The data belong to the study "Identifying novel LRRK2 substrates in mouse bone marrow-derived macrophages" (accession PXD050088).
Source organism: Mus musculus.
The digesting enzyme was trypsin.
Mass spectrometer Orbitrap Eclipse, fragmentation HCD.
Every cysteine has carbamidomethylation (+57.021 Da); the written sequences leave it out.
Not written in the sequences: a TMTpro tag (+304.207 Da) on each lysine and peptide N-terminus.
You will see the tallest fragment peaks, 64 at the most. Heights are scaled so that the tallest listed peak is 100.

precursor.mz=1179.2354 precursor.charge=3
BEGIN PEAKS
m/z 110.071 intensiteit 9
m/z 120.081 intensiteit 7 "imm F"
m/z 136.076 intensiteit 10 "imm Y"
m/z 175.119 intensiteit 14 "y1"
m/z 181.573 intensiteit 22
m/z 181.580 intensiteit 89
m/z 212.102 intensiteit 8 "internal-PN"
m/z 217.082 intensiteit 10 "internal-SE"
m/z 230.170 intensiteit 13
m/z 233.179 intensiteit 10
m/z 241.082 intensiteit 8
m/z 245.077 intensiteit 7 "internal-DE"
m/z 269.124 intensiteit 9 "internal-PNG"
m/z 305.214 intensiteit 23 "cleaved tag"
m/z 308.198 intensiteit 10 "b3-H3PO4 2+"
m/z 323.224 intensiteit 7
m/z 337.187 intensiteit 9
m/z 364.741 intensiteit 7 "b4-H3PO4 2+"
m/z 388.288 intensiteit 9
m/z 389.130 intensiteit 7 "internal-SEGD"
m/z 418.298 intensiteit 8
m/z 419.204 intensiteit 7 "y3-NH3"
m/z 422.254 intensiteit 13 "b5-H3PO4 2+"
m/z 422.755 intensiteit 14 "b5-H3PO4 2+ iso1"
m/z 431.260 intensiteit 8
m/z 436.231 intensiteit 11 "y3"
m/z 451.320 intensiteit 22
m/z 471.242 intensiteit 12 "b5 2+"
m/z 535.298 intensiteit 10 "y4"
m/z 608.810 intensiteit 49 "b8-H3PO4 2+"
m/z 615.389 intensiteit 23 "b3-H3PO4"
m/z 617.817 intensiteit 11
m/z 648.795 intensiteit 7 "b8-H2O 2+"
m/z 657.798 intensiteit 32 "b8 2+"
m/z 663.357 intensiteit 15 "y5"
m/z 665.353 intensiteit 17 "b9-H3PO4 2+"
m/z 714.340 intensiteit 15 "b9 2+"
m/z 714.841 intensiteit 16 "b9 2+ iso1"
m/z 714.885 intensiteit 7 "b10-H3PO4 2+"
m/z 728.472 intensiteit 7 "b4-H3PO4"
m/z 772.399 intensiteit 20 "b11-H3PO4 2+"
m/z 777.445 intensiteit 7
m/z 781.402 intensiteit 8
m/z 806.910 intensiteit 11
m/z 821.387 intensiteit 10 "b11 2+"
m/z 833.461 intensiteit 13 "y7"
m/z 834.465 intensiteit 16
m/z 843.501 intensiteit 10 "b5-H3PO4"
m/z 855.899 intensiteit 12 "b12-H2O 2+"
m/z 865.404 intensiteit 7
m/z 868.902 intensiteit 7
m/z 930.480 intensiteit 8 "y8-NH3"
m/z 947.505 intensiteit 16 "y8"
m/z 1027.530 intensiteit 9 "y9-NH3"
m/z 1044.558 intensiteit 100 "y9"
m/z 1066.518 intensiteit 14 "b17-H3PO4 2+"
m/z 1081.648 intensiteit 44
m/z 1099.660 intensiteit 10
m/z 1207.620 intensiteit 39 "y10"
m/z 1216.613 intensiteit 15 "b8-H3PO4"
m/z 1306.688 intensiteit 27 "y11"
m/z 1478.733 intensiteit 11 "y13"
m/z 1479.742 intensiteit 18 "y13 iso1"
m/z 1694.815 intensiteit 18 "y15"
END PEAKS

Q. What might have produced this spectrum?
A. RAT[Phospho]LDEEDLVDSLSEGDVYPNGLQVNFR - secure

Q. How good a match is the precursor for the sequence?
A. Calc. m/z 1179.2353, error +0.1 ppm.

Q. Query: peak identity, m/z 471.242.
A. m/z 471.242 = b5 2+; the first 5 residues (RATLD), charge 2+.

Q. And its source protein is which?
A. Endothelin-converting enzyme 1 (Ece1, Q4PZA2), residues 22 to 49.